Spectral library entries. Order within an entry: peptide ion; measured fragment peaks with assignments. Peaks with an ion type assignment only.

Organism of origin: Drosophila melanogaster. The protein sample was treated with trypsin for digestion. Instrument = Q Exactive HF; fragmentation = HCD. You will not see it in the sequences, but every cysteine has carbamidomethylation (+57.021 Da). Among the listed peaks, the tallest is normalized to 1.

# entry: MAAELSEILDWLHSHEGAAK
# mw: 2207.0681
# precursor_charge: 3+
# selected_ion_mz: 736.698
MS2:
#1 159.092[0.08] [immonium W]
#2 173.092[0.09] [int(AE-CO)]
#3 175.090[1.00] [a2]
#4 201.087[0.40] [int(AE)]
#5 201.123[0.16] [y2-NH3]
#6 203.085[0.91] [b2]
#7 215.139[0.23] [int(EL-CO)]
#8 217.082[0.29] [int(SE)]
#9 218.149[0.21] [y2]
#10 243.134[0.20] [int(EL)]
#11 272.125[0.29] [int(AAE)]
#12 274.123[0.67] [b3]
#13 312.154[0.18] [int(ELS-H2O)]
#14 314.170[0.16] [int(AEL)]
#15 330.164[0.35] [int(ELS)]
#16 346.208[0.36] [y4]
#17 375.168[0.07] [a4]
#18 385.205[0.08] [int(AAEL)]
#19 403.165[0.24] [b4]
#20 475.250[0.17] [y5]
#21 568.288[0.17] [y10++]
#22 612.307[0.31] [y6]
#23 625.800[0.17] [y11++]
#24 682.343[0.21] [y12++]
#25 699.344[0.65] [y7]
#26 738.882[0.29] [y13++]
#27 803.399[0.17] [y14++]
#28 818.391[0.10] [y8-H2O]
#29 836.402[0.79] [y8]
#30 846.924[0.75] [y15++]
#31 903.456[0.36] [y16++]
#32 949.487[0.40] [y9]
#33 967.984[0.20] [y17++]
#34 1003.495[0.24] [y18++]
#35 1039.014[0.09] [y19++]
#36 1039.519[0.19] [y19++ M+1]
#37 1135.564[0.44] [y10]
#38 1232.574[0.09] [y11-H2O]
#39 1250.596[0.58] [y11]
#40 1363.685[0.42] [y12]
Estimated confidence: secure, 99%

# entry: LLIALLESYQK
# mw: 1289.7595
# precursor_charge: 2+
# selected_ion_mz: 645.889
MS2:
#1 101.072[0.18] [immonium Q]
#2 129.102[0.41] [y1-H2O]
#3 130.086[0.14] [y1-NH3]
#4 136.076[0.55] [immonium Y]
#5 199.181[1.00] [a2]
#6 227.175[0.85] [b2]
#7 258.144[0.23] [y2-NH3]
#8 298.213[0.24] [int(LIA)]
#9 411.297[0.14] [b4]
#10 525.266[0.23] [y4]
#11 654.317[0.12] [y5]
#12 767.394[0.41] [y6]
#13 880.484[0.19] [y7]
#14 951.515[0.53] [y8]
#15 1064.596[0.23] [y9]
Estimated confidence: secure, 99%

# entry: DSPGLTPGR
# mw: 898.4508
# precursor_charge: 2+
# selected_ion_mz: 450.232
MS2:
#1 70.066[1.00] [immonium P]
#2 86.097[0.33] [immonium L/I]
#3 127.087[0.03] [int(PG-CO)]
#4 155.082[0.25] [int(PG)]
#5 158.093[0.02] [y1-NH3]
#6 175.072[0.17] [a2]
#7 175.119[0.12] [y1]
#8 197.129[0.07] [int(LT-H2O)]
#9 203.066[0.03] [b2]
#10 215.140[0.03] [int(LT)]
#11 268.165[0.10] [int(PGL)]
#12 312.165[0.07] [y3-NH3]
#13 329.193[0.27] [y3]
#14 339.129[0.03] [b4-H2O]
#15 340.198[0.07] [y7-H2O++]
#16 349.204[0.71] [y7++]
#17 430.242[0.27] [y4]
#18 543.325[0.15] [y5]
#19 600.348[0.47] [y6]
#20 697.400[0.09] [y7]
Estimated confidence: secure, 99%

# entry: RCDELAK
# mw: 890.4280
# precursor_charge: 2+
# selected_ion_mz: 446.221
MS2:
#1 84.045[0.03] [immonium E-H2O]
#2 84.081[0.53] [immonium K-NH3]
#3 86.097[0.78] [immonium L/I]
#4 101.108[0.03] [immonium K]
#5 102.056[0.09] [immonium E]
#6 129.103[0.79] [y1-H2O]
#7 130.087[0.58] [y1-NH3]
#8 147.113[1.00] [y1]
#9 200.139[0.08] [y2-H2O]
#10 201.124[0.13] [y2-NH3]
#11 218.150[0.26] [y2]
#12 331.235[0.03] [y3]
#13 432.166[0.22] [b3]
#14 533.213[0.06] [a4]
#15 544.184[0.03] [b4-NH3]
#16 561.209[0.50] [b4]
#17 646.297[0.07] [a5]
#18 674.293[0.27] [b5]
#19 717.337[0.12] [a6]
#20 745.330[0.14] [b6]
Estimated confidence: probable, 95%